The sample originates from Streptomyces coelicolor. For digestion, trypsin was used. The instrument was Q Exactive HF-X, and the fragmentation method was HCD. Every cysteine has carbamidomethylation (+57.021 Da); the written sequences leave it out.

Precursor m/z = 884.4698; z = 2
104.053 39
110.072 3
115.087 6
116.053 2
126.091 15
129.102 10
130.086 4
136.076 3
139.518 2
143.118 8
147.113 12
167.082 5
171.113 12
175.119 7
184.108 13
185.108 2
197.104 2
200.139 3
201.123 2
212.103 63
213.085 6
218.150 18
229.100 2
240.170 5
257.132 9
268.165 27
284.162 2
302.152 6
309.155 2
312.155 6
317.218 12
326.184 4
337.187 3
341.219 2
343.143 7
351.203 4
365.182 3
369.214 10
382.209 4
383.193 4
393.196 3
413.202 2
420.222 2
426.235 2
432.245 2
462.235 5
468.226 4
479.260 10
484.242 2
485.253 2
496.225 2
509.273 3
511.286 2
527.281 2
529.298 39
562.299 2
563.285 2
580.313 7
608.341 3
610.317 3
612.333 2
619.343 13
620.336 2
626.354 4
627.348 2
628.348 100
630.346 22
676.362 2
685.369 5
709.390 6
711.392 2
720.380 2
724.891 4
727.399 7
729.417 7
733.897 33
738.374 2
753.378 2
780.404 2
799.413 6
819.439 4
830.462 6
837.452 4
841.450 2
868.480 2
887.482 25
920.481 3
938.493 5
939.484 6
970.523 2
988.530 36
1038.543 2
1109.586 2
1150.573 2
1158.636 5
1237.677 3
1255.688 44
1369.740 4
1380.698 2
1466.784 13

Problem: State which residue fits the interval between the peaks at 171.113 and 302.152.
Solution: Measured gap 131.039 versus residue mass 131.040: a match to methionine (M).

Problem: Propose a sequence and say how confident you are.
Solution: GLMPNPK[Acetyl]TGTVTPDVAK
Confidence: secure

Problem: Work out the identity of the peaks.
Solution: 147.113: y1+, 218.150: y2+, 317.218: y3+, 432.245: y4+, 529.298: y5+, 630.346: y6+, 729.417: y7+, 830.462: y8+, 887.482: y9+, 988.530: y10+, 1158.636: y11+, 1255.688: y12+, 628.348: y12++, 1369.740: y13+, 685.369: y13++, 1466.784: y14+, 733.897: y14++, 799.413: y15++, 171.113: b2+, 302.152: b3+, 780.404: b7+, 129.102: y1-H2O+, 130.086: y1-NH3+, 200.139: y2-H2O+, 201.123: y2-NH3+, 511.286: y5-H2O+, 612.333: y6-H2O+, 970.523: y10-H2O+, 1237.677: y12-H2O+, 619.343: y12-H2O++, 676.362: y13-H2O++, 724.891: y14-H2O++, 496.225: b5-NH3+, 143.118: a2+, 184.108: PN-CO internal, 212.103: PN internal, 213.085: PD internal, 229.100: MP internal, 240.170: PK[Acetyl]-CO internal, 268.165: PK[Acetyl] internal, 309.155: PNP internal, 312.155: PDV internal, 343.143: MPN internal, 351.203: PK[Acetyl]T-H2O internal, 369.214: PK[Acetyl]T internal, 382.209: NPK[Acetyl] internal, 383.193: PDVA internal, 413.202: VTPD internal, 426.235: PK[Acetyl]TG internal, 479.260: PNPK[Acetyl] internal, 527.281: PK[Acetyl]TGT internal, 580.313: PNPK[Acetyl]T internal, 626.354: PK[Acetyl]TGTV internal, 104.053: M immonium, 126.091: K(ac)-NH3 immonium

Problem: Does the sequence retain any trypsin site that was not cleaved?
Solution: No missed sites.

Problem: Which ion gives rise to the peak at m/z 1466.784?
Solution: m/z: 1466.784 | Ion: y14+ | Description: the last 14 residues (PNPKTGTVTPDVAK), charge 1+